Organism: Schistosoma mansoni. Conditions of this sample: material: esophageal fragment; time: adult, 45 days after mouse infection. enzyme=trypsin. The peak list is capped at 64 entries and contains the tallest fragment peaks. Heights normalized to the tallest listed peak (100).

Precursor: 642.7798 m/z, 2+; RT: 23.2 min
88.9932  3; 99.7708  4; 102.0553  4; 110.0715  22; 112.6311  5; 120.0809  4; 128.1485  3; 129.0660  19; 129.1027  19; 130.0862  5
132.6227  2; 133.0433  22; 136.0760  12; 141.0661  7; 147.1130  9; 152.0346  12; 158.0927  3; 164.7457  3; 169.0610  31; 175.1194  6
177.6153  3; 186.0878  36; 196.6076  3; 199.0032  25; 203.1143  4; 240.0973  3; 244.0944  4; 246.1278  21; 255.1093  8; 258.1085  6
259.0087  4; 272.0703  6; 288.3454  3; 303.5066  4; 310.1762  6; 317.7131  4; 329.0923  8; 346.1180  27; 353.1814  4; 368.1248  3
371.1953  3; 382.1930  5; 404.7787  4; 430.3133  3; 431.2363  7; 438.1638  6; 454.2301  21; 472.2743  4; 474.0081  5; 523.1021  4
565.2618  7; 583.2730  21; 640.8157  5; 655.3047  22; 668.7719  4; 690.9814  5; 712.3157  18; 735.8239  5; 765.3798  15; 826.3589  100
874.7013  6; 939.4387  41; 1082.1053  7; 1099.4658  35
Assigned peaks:
147.11 → y1 +K
310.18 → y2 +Y
454.23 → y4 +GS
583.27 → y5 +E
712.32 → y6 +E
826.36 → y7 +N
939.44 → y8 +I
1099.47 → y9 +C(cam)
186.09 → b2 +GQ
346.12 → b3 +C(cam)
129.10 → y1-H2O
130.09 → y1-NH3
565.26 → y5-H2O
169.06 → b2-NH3
329.09 → b3-NH3
158.09 → a2
244.09 → int. NE
102.06 → imm(E)
133.04 → imm(C(cam))
136.08 → imm(Y)
Candidate sequences:
  GQC(cam)INEEGSYK [near certain]
Chemical formula: C52H81N15O21S; Monoisotopic mass: 1283.5452 Da; Cleavages seen: 8 of 10; Protein's organism: Schistosoma mansoni; Residues the ladder does not order: G1-Q2, G8-S9